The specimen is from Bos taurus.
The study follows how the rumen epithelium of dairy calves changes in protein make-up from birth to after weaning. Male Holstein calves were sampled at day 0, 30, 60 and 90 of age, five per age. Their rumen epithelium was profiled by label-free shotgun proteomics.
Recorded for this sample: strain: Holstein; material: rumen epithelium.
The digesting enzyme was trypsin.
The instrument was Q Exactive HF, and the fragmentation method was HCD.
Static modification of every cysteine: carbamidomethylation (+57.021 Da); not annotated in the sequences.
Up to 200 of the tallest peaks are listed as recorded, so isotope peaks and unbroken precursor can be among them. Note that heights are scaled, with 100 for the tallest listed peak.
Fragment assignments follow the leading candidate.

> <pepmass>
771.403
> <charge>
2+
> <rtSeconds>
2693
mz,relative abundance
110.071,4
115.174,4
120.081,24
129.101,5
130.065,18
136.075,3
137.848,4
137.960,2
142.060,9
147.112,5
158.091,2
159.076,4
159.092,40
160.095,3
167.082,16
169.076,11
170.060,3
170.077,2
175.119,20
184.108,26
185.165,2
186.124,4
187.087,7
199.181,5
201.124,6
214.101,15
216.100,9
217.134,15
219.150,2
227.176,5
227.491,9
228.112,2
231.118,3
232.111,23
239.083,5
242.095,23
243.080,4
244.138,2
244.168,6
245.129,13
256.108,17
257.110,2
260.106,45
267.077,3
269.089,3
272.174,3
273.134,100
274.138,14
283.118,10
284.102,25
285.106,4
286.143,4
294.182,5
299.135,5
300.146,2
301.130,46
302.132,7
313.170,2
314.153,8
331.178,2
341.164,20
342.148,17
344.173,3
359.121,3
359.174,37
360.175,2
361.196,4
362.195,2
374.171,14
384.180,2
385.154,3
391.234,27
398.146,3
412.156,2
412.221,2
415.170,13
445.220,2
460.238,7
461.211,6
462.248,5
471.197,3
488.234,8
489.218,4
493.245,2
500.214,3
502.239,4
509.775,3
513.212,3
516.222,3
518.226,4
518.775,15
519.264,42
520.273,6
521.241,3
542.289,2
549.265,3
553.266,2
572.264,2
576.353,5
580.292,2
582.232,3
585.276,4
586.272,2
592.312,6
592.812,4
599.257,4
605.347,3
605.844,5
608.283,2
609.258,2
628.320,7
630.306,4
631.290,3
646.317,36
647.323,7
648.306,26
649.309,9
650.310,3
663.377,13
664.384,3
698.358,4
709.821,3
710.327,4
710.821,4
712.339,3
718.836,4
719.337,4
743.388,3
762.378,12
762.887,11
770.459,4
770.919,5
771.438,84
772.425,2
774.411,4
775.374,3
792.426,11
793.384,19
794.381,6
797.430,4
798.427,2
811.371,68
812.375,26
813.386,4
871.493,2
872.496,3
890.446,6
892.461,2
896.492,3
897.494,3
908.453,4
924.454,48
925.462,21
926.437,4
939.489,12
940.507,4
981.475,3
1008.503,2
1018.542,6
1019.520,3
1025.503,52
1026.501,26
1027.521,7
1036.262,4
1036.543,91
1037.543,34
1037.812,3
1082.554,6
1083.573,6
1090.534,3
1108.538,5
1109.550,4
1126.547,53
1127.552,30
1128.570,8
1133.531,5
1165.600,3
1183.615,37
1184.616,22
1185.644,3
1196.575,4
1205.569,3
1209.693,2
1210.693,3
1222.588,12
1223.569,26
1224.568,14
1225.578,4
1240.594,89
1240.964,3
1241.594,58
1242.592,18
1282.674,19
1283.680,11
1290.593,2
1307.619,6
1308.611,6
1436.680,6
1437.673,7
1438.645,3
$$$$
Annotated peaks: 147.11 is y1 +K, 294.18 is y2 +F, 391.23 is y3 +P, 576.35 is y5 +GK, 663.38 is y6 +S, 792.43 is y7 +E, 939.49 is y8 +F, 1036.54 is y9 +P, 518.78 is y9²⁺, 1183.62 is y10 +F, 592.31 is y10²⁺, 1282.67 is y11 +V, 260.11 is b2 +QM, 359.17 is b3 +V, 129.10 is y1-H2O, 774.41 is y7-H2O, 1018.54 is y9-H2O, 1019.52 is y9-NH3, 509.78 is y9-H2O²⁺, 1165.60 is y10-H2O, 698.36 is y12-H2O²⁺, 242.10 is b2-H2O, 243.08 is b2-NH3, 341.16 is b3-H2O, 342.15 is b3-NH3, 488.23 is b4-H2O, 489.22 is b4-NH3, 585.28 is b5-H2O, 586.27 is b5-NH3, 1133.53 is b10-H2O, 232.11 is a2, 331.18 is a3, 762.38 is prec-H2O²⁺, 374.17 is internal-PFE, 518.23 is internal-PFESG, 521.24 is internal-FPFE, 646.32 is internal-PFESGK, 120.08 is Imm-F, 360.18 is b3 iso1, 592.81 is y10²⁺ iso1, 647.32 is internal-PFESGK iso1, 664.38 is y6 iso1, 1037.54 is y9 iso1, 1184.62 is y10 iso1, 1283.68 is y11 iso1
Peptide call: QMVFPFESGKPFK
Match probability: 90%
Mods: none; Chemical formula: C74H108N16O18S; Theoretical neutral mass: 1540.7748 Da; Bonds covered: 10 of 12; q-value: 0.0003; Precursor neutral mass: 1540.791 Da; Order not fixed by the main ion series: Q1-M2, G9-K10